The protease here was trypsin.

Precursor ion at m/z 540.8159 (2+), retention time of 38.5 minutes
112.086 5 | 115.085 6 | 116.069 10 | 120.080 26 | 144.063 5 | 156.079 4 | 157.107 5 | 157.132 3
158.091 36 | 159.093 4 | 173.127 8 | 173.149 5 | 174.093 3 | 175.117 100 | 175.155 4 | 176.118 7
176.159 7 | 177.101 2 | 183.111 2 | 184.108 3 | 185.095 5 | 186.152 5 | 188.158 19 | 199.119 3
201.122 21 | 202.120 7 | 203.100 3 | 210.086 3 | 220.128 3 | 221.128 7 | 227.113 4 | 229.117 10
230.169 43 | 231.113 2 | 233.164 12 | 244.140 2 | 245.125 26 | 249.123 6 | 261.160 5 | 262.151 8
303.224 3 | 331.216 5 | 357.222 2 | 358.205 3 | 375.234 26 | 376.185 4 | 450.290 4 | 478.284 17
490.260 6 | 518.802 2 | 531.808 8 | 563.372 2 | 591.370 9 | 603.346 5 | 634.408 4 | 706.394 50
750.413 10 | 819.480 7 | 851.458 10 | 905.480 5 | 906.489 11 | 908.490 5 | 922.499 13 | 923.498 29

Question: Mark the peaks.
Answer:
* 175.117 = y1 +R
* 262.151 = y2 +S
* 375.234 = y3 +L
* 490.260 = y4 +D
* 603.346 = y5 +I
* 750.413 = y6 +F
* 331.216 = b1 +[+229.1629]-T
* 478.284 = b2 +F
* 591.370 = b3 +I
* 706.394 = b4 +D
* 819.480 = b5 +L
* 157.107 = y1-18
* 158.091 = y1-17
* 244.140 = y2-18
* 245.125 = y2-17
* 357.222 = y3-18
* 358.205 = y3-17
* 303.224 = a1
* 450.290 = a2
* 563.372 = a3
* 531.808 = precursor-18(2+)
* 173.127 = int LS-28
* 183.111 = int LS-18
* 201.122 = int LS
* 229.117 = int ID
* 233.164 = int FI-28
* 261.160 = int FI
* 376.185 = int FID
* 112.086 = Imm-R-17
* 120.080 = Imm-F
* 230.169 = whole tag
* 159.093 = y1-17+i

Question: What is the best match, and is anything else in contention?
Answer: {"[+229.1629]-TFIDLSR": "near certain"}

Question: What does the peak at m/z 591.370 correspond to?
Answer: You are looking at b3 at m/z 591.370, which corresponds to the first 3 residues (TFI), charge 1+.